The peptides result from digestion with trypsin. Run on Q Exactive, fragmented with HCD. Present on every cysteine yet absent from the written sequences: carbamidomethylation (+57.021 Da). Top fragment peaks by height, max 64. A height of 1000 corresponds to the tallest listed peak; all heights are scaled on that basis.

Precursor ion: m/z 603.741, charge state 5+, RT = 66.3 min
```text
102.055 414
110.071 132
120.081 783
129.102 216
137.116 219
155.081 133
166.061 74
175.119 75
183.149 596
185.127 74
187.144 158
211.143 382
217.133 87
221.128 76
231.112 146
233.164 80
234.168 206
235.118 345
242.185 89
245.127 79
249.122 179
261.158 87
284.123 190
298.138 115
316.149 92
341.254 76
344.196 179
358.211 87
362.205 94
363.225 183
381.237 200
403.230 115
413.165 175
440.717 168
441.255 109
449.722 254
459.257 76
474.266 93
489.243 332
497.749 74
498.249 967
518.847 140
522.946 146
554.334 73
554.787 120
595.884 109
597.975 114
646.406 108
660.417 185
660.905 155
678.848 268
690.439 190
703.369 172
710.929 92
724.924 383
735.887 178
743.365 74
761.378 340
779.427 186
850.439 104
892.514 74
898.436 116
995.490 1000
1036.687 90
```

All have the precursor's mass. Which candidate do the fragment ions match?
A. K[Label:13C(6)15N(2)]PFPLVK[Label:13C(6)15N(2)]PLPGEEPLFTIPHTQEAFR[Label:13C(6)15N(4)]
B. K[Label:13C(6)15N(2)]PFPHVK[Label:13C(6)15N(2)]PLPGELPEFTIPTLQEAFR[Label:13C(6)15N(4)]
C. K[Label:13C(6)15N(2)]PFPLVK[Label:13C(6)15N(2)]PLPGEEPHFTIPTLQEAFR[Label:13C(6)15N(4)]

A, that is, K[Label:13C(6)15N(2)]PFPLVK[Label:13C(6)15N(2)]PLPGEEPLFTIPHTQEAFR[Label:13C(6)15N(4)]. The counts of b and y ions that match are 17 for A, 4 for B and 11 for C.

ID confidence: high, 99%
Peak identities: 102.055: imm E | 110.071: imm H | 120.081: imm F | 155.081: PG internal | 183.149: PL-CO internal | 185.127: y1 | 211.143: PL internal | 217.133: PF-CO internal | 221.128: FT-CO internal | 231.112: FT-H2O internal | 233.164: LF-CO internal | 234.168: b2 | 235.118: PH internal | 245.127: PF internal | 249.122: FT internal | 261.158: LF internal | 284.123: PGE internal | 344.196: LFT-H2O internal | 358.211: FPL internal | 362.205: LFT internal | 363.225: b3-H2O | 381.237: b3 | 403.230: y3 | 413.165: PGEE internal | 440.717: y7-H2O++ | 449.722: y7++ | 459.257: PLFT internal | 489.243: y8-H2O++ | 498.249: y8++ | 518.847: b9++ | 522.946: y13+++ | 554.334: PFPLV internal | 554.787: y9++ | 595.884: b11++ | 678.848: y11++ | 690.439: b6 | 724.924: b13++ | 743.365: y6-H2O | 761.378: y6 | 898.436: y7 | 995.490: y8 | 1036.687: b9